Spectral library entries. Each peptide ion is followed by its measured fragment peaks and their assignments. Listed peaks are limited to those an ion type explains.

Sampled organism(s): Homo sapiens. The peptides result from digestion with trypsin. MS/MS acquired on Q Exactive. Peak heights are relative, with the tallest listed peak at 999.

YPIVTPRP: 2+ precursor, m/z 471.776
(112.088, 42) "immonium R-NH3", (116.071, 20) "y1", (136.076, 999) "immonium Y", (183.150, 641) "internal PI-CO",
(185.165, 38) "internal IV-CO", (211.145, 285) "internal PI", (213.161, 35) "internal IV", (233.129, 207) "a2",
(254.162, 44) "y2-H2O", (255.146, 52) "y2-NH3", (261.124, 94) "b2", (272.173, 40) "y2",
(310.214, 34) "internal PIV", (352.199, 130) "y3-NH3", (369.226, 127) "y3", (390.244, 97) "y7++",
(454.278, 42) "internal VTPR", (551.331, 56) "y5-H2O", (569.343, 788) "y5", (682.427, 546) "y6",
(779.480, 135) "y7"
ID confidence: 99%

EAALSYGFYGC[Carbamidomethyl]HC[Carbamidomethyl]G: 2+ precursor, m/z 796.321
(102.056, 422) "a1", (110.072, 563) "immonium H", (120.081, 811) "immonium F", (136.076, 702) "immonium Y",
(143.082, 415) "internal AA", (173.093, 754) "a2", (201.087, 871) "b2", (254.114, 473) "b3-H2O",
(272.124, 999) "b3", (298.098, 461) "internal C[Carbamidomethyl]H", (373.129, 758) "y3", (590.180, 399) "y5",
(753.244, 367) "y6", (957.328, 378) "y8", (1207.427, 401) "y10"
ID confidence: 99%

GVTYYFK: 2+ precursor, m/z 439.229
(120.081, 99) "immonium F", (129.103, 999) "a2", (130.087, 96) "y1-NH3", (136.076, 254) "immonium Y",
(147.113, 177) "y1", (157.098, 123) "b2", (237.124, 257) "internal TY-CO", (240.135, 11) "b3-H2O",
(247.109, 16) "internal TY-H2O", (258.146, 13) "b3", (265.119, 206) "internal TY", (276.172, 32) "y2-H2O",
(283.145, 87) "internal YF-CO", (294.182, 220) "y2", (299.140, 51) "internal YY-CO", (311.141, 18) "internal YF",
(327.135, 34) "internal YY", (428.183, 67) "internal TYY", (457.246, 122) "y3", (620.310, 46) "y4",
(721.358, 62) "y5", (731.344, 10) "b6"
ID confidence: 99%

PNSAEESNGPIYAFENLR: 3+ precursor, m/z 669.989
(120.081, 355) "immonium F", (127.087, 162) "internal GP-CO", (136.076, 999) "immonium Y", (155.082, 129) "internal GP",
(175.120, 374) "y1", (183.150, 226) "internal PI-CO", (211.145, 133) "internal PI", (212.104, 209) "b2",
(402.248, 155) "y3", (499.217, 128) "b5", (531.290, 135) "y4", (628.258, 146) "b6",
(678.360, 396) "y5", (749.397, 531) "y6", (886.351, 111) "b9", (912.459, 525) "y7"
ID confidence: 99%